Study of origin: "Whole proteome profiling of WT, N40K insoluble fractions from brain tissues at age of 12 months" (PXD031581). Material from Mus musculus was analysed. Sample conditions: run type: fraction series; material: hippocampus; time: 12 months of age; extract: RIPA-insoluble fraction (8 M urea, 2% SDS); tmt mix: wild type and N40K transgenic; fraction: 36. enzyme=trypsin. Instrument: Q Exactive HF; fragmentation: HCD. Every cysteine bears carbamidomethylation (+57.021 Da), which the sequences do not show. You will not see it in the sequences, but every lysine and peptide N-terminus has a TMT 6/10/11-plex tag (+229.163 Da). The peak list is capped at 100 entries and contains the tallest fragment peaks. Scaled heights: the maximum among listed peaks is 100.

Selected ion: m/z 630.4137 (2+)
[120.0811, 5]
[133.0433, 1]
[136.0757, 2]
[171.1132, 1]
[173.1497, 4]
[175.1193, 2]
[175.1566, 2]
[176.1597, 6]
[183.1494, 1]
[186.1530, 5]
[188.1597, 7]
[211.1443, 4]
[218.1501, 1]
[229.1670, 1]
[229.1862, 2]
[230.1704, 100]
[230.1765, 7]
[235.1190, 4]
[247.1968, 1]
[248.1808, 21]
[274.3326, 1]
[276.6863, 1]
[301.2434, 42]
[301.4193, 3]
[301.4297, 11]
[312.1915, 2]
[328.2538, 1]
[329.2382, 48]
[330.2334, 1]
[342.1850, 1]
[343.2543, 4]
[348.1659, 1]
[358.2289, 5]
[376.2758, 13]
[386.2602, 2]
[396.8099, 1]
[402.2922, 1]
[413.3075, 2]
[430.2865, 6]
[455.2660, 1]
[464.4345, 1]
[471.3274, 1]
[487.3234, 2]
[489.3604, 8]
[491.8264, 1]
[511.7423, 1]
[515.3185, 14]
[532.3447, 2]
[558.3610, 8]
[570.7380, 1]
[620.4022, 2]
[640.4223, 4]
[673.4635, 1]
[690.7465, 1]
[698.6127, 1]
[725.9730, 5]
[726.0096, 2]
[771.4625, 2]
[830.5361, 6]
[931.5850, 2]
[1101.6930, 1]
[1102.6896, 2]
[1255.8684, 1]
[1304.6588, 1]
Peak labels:
y1 376.28
y2 489.36
y3 620.40
y5 830.54
y6 931.59
b1 329.24
b2 430.29
b4 640.42
b5 771.46
a1 301.24
a2 402.29
internal TPL 312.19
internal PLM 342.19
internal PLMI 455.27
cleaved tag 230.17
Proposed peptide: VTPLMIK [toss-up, 45%]; alternatively VTPIMLK [toss-up, 45%]
Precursor neutral mass: 1258.813 Da